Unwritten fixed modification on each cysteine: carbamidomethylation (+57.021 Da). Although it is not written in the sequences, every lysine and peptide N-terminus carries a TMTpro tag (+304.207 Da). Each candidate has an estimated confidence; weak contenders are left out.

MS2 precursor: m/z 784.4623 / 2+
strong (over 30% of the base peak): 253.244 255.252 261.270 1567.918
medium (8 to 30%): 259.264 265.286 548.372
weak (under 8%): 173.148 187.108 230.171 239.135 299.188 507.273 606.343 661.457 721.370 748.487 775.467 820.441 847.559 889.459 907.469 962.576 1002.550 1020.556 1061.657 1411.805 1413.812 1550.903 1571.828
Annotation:
548.372: y2
661.457: y3
748.487: y4
847.559: y5
962.576: y6
1061.657: y7
507.273: b2
606.343: b3
721.370: b4
820.441: b5
907.469: b6
1020.556: b7
889.459: b6-18
1002.550: b7-18
775.467: p-18^2
1567.918: p
Rank 1: SDVDVSLPK
Estimated probability: 99%
PTMs: only the fixed ones
Elemental formula: C57[13C]14H120N12[15N]4O22
Calculated monoisotopic mass: 1566.9114 Da
Backbone bonds with an ion: 6 of 8
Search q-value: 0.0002
Residues the ladder does not order: S1-D2, P8-K9

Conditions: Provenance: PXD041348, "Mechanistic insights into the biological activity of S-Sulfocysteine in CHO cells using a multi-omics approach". Taxon: Cricetulus griseus. Conditions of this sample: run type: fraction series; strain: CHO-K1 GS; material: cells; extract: tryptic peptides, high pH reversed-phase fraction; fraction: fraction 2. Proteins were digested with trypsin. Spectrometer: timsTOF Pro.